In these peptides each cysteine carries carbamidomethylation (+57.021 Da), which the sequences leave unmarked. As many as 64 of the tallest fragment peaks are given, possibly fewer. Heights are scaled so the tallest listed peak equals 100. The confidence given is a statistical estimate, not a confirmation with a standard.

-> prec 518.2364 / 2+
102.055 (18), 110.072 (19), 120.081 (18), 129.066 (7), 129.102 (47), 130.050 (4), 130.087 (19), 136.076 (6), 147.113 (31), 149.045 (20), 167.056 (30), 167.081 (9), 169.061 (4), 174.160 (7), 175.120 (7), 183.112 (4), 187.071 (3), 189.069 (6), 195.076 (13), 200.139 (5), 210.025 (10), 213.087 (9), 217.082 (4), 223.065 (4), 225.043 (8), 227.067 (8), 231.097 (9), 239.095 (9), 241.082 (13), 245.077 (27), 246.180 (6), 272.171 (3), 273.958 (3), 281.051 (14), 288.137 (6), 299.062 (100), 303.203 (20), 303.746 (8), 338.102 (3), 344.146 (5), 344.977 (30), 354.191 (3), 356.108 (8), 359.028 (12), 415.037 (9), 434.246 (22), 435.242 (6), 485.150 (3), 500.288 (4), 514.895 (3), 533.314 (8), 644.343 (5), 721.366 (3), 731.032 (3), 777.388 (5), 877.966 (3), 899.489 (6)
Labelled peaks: 147.113 y1+ +K, 246.180 y2+ +V, 303.203 y3+ +G, 434.246 y4+ +M, 533.314 y5+ +V, 777.388 y7+ +DE, 129.102 y1-H2O+, 130.087 y1-NH3+, 644.343 y6-H2O+, 241.082 b2-H2O+, 356.108 b3-H2O+, 485.150 b4-H2O+, 102.055 a1+, 231.097 a2+, 288.137 internal VMG, 344.146 internal DEV
Peptide call: EEDEVMGVK
ID confidence: 99%
Theoretical neutral mass: 1034.4590 Da
Matched intensity: 33%
Backbone bonds with an ion: 6 of 8
Neutral mass: 1034.458 Da
Residues whose order the peaks leave open: D3-E4

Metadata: The sample under study is from Drosophila melanogaster. Sample details: extract: affinity pull-down. Cleavage enzyme: trypsin. Peptides were fragmented with HCD and the spectra were recorded on Q Exactive.